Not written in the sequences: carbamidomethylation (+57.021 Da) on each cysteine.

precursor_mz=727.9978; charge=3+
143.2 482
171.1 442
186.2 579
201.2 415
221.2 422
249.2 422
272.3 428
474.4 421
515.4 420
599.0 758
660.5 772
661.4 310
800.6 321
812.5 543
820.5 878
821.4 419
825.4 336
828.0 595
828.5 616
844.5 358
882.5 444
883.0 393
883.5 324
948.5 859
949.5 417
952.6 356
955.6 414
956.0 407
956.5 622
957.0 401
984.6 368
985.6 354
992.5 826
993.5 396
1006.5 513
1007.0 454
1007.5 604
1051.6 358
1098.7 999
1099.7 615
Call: GGDDGFTQDEIVQCGEISVR [60%]
Precursor neutral mass: 2180.972 Da
Labelled peaks: 820.5 = y7 | 948.5 = y8 | 660.5 = y6 | 474.4 = y4 | 821.4 = y7 iso1 | 949.5 = y8 iso1 | 661.4 = y6 iso1

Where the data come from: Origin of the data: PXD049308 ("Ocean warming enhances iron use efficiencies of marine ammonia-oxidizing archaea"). Species of origin: Nitrosopumilus maritimus SCM1. Experimental condition: strain: SCM1; material: whole cells; medium: trace metal clean medium with 1 mM ammonia. Protease for the digest: trypsin. The peptides were measured on Orbitrap Fusion. Fragment m/z values are accurate only to about 0.5.